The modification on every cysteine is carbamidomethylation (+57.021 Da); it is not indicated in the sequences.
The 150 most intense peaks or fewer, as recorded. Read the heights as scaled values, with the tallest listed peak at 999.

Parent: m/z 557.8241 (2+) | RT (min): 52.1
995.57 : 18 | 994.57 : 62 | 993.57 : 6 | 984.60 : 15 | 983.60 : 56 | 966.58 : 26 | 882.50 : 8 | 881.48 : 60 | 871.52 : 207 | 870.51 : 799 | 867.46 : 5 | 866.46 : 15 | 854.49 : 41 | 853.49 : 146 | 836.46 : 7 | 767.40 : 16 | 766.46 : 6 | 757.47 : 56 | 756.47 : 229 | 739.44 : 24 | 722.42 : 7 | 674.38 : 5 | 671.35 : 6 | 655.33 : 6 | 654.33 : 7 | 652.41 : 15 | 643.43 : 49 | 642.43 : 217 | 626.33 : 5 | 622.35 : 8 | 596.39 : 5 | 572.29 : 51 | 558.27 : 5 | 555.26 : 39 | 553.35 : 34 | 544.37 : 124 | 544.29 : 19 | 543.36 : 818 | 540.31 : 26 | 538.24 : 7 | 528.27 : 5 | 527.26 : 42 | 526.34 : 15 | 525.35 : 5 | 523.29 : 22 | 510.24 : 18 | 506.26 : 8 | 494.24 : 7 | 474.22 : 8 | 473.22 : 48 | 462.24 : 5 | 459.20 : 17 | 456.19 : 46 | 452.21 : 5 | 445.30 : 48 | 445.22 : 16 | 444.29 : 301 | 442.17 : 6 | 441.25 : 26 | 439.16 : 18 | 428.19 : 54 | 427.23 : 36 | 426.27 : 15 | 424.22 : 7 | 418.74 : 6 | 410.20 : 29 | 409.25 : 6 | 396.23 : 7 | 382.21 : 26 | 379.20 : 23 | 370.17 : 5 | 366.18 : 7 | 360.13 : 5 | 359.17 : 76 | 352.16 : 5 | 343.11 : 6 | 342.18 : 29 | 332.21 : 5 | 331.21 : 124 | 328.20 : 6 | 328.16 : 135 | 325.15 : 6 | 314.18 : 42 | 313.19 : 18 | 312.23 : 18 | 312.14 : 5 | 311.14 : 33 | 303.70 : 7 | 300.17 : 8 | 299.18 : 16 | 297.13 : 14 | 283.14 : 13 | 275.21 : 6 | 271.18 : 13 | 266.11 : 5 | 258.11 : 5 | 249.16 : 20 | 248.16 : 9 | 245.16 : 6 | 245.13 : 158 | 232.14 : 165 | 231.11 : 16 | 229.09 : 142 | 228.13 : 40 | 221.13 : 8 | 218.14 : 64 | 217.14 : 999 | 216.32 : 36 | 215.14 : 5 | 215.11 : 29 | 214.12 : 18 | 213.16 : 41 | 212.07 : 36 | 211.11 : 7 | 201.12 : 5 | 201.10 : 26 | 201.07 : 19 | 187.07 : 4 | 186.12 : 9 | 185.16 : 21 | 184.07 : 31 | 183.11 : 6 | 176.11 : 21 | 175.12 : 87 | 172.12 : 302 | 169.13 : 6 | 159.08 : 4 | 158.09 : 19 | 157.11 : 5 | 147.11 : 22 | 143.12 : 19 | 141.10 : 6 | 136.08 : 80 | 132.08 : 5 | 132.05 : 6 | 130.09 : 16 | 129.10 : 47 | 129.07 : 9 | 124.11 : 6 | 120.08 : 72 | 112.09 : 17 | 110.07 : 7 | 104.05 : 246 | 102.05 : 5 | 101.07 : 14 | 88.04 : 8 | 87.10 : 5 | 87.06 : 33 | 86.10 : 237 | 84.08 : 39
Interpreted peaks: 175.12 (y1), 232.14 (y2), 331.21 (y3), 444.29 (y4), 543.36 (y5), 642.43 (y6), 756.47 (y7), 870.51 (y8), 983.60 (y9), 245.13 (b2), 359.17 (b3), 473.22 (b4), 572.29 (b5), 671.35 (b6), 157.11 (y1-H2O), 158.09 (y1-NH3), 215.11 (y2-NH3), 314.18 (y3-NH3), 526.34 (y5-NH3), 739.44 (y7-NH3), 853.49 (y8-NH3), 966.58 (y9-NH3), 456.19 (b4-NH3), 555.26 (b5-NH3), 654.33 (b6-NH3), 217.14 (a2), 445.22 (a4), 185.16 (int. VL-CO), 186.12 (int. NV-CO), 201.10 (int. NN-CO), 213.16 (int. VL), 214.12 (int. NV), 228.13 (int. IN), 229.09 (int. NN), 312.23 (int. VVL), 313.19 (int. NVV), 328.16 (int. NNV), 426.27 (int. NVVL), 441.25 (int. INNV), 86.10 (imm L/I), 87.06 (imm N), 104.05 (imm M), 112.09 (imm R-NH3), 87.10 (imm L/I M+1), 218.14 (a2 M+1), 332.21 (y3 M+1), 445.30 (y4 M+1), 474.22 (b4 M+1), 544.37 (y5 M+1), 643.43 (y6 M+1), 655.33 (b6-NH3 M+1), 757.47 (y7 M+1), 854.49 (y8-NH3 M+1), 871.52 (y8 M+1), 984.60 (y9 M+1)
Assignment: MINNVVLVGR, probability 0.99
PTMs: none | Theoretical neutral mass: 1113.6328 Da | Cleavages seen: 9 of 9 | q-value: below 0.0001 | Protein match: Single-stranded DNA-binding protein (ssb, Q8DSD8) | Measured neutral mass: 1113.634 Da | Order not fixed by the main ion series: none

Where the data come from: Taxonomy: Streptococcus mutans serotype C. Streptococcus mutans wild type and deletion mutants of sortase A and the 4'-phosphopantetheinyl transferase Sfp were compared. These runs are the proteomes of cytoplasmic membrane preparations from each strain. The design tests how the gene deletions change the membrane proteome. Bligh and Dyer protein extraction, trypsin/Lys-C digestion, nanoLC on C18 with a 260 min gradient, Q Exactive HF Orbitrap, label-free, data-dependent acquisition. The proteins underwent trypsin digestion. For these measurements the instrument was Q Exactive HF.